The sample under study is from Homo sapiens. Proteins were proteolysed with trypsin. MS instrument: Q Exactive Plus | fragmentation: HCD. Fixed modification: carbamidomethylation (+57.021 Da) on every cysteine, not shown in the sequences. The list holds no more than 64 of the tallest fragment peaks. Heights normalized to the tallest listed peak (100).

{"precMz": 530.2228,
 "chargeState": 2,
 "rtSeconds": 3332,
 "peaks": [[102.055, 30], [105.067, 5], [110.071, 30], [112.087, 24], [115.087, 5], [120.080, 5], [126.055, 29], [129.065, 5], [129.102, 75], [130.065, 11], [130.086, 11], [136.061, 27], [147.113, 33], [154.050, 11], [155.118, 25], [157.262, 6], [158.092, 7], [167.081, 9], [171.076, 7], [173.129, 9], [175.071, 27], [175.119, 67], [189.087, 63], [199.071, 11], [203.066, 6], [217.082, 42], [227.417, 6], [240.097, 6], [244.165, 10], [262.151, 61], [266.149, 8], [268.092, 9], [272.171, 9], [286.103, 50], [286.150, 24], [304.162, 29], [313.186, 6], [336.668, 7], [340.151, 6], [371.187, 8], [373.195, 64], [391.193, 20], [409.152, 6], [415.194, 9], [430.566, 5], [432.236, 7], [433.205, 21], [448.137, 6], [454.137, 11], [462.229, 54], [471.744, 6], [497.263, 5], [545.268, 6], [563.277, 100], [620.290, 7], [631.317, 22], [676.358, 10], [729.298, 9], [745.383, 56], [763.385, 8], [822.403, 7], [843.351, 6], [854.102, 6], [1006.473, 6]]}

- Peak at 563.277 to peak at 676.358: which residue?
  A difference of 113.081 is observed; it matches leucine or isoleucine (L/I), residue mass 113.084.

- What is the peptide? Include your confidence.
  SES[+79.9663]LTAESR, 99%

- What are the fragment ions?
  y1 175.119; y2 262.151; y3 391.193; y4 462.229; y5 563.277; y6 676.358; y7 843.351; b2 217.082; y1-NH3 158.092; y5-H2O 545.268; y7-H3PO4 745.383; y7-H3PO4(2+) 373.195; b2-H2O 199.071; b3-H3PO4 286.103; a2 189.087; imm. E 102.055; imm. R-NH3 112.087

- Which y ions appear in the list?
  y1, y2, y3, y4, y5, y6 and y7.

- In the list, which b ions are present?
  b2.